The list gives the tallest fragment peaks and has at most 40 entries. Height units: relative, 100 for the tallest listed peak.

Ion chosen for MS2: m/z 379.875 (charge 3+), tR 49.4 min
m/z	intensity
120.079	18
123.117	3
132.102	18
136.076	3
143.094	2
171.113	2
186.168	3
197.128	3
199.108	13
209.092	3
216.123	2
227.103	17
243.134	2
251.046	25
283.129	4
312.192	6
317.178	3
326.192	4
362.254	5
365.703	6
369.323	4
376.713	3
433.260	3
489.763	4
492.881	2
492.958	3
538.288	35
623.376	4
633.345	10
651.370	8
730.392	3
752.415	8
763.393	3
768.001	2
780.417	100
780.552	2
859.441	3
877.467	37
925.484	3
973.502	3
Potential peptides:
1. FPRHIEPEL (near certain, 99%)
Intensity explained: 74%
Taxon: Homo sapiens
Matched peaks:
| m/z | ion |
|---|---|
| 780.42 | b(6) |
| 877.47 | b(7) |
| 538.29 | b(4) |
| 120.08 | F immonium |
| 132.10 | y(1) |
| 227.10 | int. EP |
| 199.11 | int. EP-CO |
| 633.35 | int. PRHIE |
| 651.37 | b(5) |
| 752.42 | a(6) |
| 623.38 | a(5) |
| 326.19 | b(5)++ |
| 209.09 | int. EP-H2O |
| 973.50 | y(8)-NH3 |
| 763.39 | b(6)-NH3 |
| 243.13 | y(2)-H2O |

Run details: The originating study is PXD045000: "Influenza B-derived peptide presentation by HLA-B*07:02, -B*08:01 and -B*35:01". Organism: Homo sapiens. Sample details: strain: C1R.B*35:01; material: B-lymphoblastoid cells; genotype: transfected with HLA-B*35:01; treatment: uninfected; extract: HLA class I peptides immunopurified with W6/32 antibody; fraction: pool 9. The workflow contained no protease digestion step. Measured on Q Exactive.